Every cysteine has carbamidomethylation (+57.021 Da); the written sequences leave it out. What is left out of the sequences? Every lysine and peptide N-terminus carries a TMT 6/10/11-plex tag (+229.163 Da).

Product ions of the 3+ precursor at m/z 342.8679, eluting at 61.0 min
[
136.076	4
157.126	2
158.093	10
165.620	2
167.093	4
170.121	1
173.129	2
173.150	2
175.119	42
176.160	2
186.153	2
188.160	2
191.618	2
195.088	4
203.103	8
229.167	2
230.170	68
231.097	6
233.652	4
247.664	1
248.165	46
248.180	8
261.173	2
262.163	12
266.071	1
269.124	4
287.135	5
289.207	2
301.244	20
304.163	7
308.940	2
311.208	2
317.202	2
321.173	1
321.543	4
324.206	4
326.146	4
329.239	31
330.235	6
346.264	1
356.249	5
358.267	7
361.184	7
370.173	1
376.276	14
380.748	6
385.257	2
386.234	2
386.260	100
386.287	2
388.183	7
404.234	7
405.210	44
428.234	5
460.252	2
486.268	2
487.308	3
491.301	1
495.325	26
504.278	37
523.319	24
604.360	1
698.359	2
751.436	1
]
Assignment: VGHVTER
Confidence in the match: 99%
Mods: only the fixed ones; Elemental formula: C41[13C]4H76N13[15N]O13; Share of listed intensity explained: 73%; Bonds covered: 6 of 6; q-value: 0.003; Precursor neutral mass: 1025.582 Da
Marked peaks: y(1)-NH3 (158.093), int(GH-CO) (167.093), y(1) (175.119), int(GH) (195.088), int(TE-CO) (203.103), whole tag (230.170), int(TE) (231.097), b(3)++ (262.163), y(2)-NH3 (287.135), a(1) (301.244), y(2) (304.163), y(5)++ (321.173), b(1) (329.239), a(2) (358.267), b(2) (386.260), y(3)-NH3 (388.183), y(3) (405.210), y(4)-H2O (486.268), a(3) (495.325), y(4) (504.278), b(3) (523.319), y(6) (698.359)

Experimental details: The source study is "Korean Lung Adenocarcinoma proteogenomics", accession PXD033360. Sample organism: Homo sapiens. Recorded for this sample: material: lung tissue; clinical group: never-smoker lung adenocarcinoma without EGFR or ALK alteration; extract: tryptic peptides, high-pH reversed-phase fraction, global proteome; fraction: 10. Proteolytic enzyme: trypsin. Spectra were recorded on Q Exactive using HCD fragmentation.